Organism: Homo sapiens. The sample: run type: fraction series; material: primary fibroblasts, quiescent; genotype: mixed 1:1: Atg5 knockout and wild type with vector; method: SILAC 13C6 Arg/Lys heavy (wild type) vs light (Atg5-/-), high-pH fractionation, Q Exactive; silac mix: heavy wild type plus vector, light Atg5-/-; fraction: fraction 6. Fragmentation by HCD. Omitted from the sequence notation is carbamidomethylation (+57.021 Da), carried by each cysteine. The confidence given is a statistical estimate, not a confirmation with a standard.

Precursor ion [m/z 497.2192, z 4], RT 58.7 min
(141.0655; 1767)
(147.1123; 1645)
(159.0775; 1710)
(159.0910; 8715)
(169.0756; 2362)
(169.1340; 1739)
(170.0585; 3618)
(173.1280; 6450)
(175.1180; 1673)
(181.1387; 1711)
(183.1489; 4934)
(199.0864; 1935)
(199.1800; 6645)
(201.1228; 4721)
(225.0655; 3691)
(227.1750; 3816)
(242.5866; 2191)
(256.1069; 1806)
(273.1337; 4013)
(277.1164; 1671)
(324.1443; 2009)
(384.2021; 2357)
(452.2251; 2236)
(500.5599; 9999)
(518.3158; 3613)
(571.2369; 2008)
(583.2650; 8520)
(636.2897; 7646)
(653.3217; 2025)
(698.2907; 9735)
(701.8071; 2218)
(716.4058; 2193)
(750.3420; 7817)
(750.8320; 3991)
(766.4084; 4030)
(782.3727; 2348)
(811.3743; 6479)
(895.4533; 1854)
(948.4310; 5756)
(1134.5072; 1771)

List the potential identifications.
1) NWGEPMHWHLDMYNR - 0.99

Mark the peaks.
159.0910 = W immonium, 175.1180 = y1, 273.1337 = a2, 324.1443 = internal HW, 452.2251 = y3, 500.5599 = y11(3+), 583.2650 = y4, 636.2897 = y9(2+), 698.2907 = y5, 701.8071 = y10(2+), 750.3420 = y11(2+), 811.3743 = y6, 948.4310 = y7, 1134.5072 = y8

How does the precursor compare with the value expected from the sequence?
The computed m/z is 497.2188; the error is therefore +0.8 ppm.